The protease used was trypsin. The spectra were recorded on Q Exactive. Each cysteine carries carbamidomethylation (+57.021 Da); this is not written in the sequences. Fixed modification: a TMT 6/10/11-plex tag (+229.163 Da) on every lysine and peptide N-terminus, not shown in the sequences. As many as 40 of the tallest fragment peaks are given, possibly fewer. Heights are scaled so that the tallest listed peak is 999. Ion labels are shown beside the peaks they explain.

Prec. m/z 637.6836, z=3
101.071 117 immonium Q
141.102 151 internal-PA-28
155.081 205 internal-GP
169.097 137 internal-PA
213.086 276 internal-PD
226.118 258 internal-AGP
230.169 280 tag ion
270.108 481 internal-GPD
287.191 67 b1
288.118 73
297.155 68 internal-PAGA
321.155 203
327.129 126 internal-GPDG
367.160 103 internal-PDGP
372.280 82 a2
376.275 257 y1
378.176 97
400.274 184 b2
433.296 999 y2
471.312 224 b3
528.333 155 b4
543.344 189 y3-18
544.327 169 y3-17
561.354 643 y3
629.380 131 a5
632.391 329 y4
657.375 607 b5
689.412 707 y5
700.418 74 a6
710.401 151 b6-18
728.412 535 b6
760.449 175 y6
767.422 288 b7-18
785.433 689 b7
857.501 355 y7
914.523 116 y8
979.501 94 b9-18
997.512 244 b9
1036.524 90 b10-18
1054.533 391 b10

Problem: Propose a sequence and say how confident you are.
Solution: GIAGEAGPDGPAGAQGK
ID confidence: 99%